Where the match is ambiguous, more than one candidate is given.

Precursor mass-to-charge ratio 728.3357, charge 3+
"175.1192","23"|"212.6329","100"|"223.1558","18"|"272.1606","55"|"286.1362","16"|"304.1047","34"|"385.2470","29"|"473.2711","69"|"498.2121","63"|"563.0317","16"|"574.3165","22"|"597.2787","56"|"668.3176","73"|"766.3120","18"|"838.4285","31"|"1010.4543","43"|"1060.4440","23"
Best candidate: VVHAFDM[Oxidation]EDLGDK[Acetyl]AVYC[Carbamidomethyl]R
Confidence in the match: highly likely
Mods: oxidation on M7, acetylation on K13 and carbamidomethylation on C17
Elemental formula: C94H143N25O31S2
Calculated monoisotopic mass: 2181.9823 Da
Share of listed intensity explained: 45%
Cleavages seen: 7 of 17
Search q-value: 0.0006
Fragment assignments:
m/z 175.1192: y1
m/z 498.2121: y3
m/z 597.2787: y4
m/z 668.3176: y5
m/z 838.4285: y6
m/z 1010.4543: y8
m/z 1060.4440: b9

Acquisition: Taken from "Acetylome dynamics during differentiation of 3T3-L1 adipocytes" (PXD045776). The sample derives from Mus musculus. Experimental condition: strain: 3T3-L1; material: differentiating adipocyte cells; extract: acetyl-lysine peptide immunoaffinity enrichment. Digestion of the proteins employed trypsin. Instrument of acquisition: Q Exactive HF.